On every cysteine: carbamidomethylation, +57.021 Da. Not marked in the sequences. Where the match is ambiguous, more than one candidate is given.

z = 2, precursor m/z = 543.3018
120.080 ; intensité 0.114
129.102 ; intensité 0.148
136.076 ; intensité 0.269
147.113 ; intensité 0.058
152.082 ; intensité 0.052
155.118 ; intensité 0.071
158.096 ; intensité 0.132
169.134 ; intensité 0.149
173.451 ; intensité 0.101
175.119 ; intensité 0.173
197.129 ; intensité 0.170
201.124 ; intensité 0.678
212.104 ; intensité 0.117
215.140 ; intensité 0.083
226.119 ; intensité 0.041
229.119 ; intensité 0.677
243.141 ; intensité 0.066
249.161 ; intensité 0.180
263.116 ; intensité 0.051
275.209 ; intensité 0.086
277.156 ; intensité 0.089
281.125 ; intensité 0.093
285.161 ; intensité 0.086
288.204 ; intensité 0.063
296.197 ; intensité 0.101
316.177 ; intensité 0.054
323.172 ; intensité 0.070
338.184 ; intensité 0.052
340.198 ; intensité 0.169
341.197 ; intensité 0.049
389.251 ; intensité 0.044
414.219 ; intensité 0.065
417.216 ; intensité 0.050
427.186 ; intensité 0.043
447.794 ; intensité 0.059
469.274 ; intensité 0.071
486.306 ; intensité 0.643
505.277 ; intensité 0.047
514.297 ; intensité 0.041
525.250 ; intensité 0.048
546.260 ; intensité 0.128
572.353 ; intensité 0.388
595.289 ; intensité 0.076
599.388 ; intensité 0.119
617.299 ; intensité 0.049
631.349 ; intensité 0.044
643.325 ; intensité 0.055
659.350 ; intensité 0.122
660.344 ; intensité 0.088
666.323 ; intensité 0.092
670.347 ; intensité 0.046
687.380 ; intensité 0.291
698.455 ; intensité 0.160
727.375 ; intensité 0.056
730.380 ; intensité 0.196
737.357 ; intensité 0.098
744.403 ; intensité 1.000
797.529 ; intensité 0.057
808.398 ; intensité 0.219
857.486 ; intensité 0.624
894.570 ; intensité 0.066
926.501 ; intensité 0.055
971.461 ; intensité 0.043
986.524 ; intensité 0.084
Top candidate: VEIGN[Deamidated]GNILR (confidence 0.98)
Molecular formula: C46H80N14O16 | Monoisotopic mass: 1084.5877 Da | Explained intensity: 43% | Protein match: ABC transporter, ATP-binding protein (HMPREF0397_0119, D5RA84) | Location: 308-317 | Order not fixed by the main ion series: G6-I8
Fragment ions: y(1) = 175.119, y(2) = 288.204, y(5) = 572.353, y(6) = 687.380, y(7) = 744.403, y(8) = 857.486, y(9) = 986.524, b(2) = 229.119, y(6)-NH3 = 670.347, y(7)-NH3 = 727.375, a(2) = 201.124

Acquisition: Sample origin: Fusobacterium nucleatum subsp. nucleatum ATCC 23726. Sample details: strain: ATCC 23726. The digest was prepared with trypsin. The instrument was Orbitrap Fusion, and the fragmentation method was HCD.